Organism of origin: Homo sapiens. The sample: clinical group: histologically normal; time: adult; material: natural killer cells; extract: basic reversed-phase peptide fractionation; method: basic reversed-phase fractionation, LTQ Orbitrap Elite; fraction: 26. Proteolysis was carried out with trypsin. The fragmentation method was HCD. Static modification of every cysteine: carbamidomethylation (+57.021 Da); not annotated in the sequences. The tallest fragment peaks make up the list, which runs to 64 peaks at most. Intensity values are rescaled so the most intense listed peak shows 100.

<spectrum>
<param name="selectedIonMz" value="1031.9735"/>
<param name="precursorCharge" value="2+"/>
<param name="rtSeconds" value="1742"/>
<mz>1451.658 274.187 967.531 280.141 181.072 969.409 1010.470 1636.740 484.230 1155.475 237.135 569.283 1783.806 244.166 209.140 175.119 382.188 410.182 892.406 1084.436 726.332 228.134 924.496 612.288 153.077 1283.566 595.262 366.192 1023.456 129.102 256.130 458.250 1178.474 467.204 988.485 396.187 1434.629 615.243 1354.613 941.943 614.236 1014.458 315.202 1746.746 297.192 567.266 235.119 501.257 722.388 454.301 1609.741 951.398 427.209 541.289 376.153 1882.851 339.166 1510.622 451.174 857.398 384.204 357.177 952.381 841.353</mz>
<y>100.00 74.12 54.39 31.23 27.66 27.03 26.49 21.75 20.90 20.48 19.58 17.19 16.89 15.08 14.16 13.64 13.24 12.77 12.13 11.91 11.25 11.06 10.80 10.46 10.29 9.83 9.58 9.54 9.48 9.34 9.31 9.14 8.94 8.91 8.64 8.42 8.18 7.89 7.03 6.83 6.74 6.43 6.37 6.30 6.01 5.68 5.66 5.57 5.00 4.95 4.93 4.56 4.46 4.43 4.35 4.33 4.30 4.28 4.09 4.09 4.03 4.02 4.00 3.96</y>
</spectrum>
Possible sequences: {"(+43.01)-HVFGQPAKADQCYEDVR": "confident"}
PTMs: carbamylation on the N-terminus | Calculated mass: 2061.9327 Da | Explained intensity: 57% | Protein: Coronin-1A (CORO1A, P31146) | Precursor neutral mass: 2061.932 Da | Order not shown by the fragments: C12-D15
Assigned peaks:
mz,ion
175.119,y1
274.187,y2
841.353,y6
969.409,y7
1084.436,y8
1155.475,y9
1283.566,y10
1354.613,y11
1451.658,y12
726.332,y12(2+)
1636.740,y14
1783.806,y15
892.406,y15(2+)
941.943,y16(2+)
181.072,b1
280.141,b2
427.209,b3
484.230,b4
612.288,b5
951.398,y7-H2O
952.381,y7-NH3
1434.629,y12-NH3
595.262,b5-NH3
153.077,a1
1023.456,p-NH3(2+)
297.192,internal PAK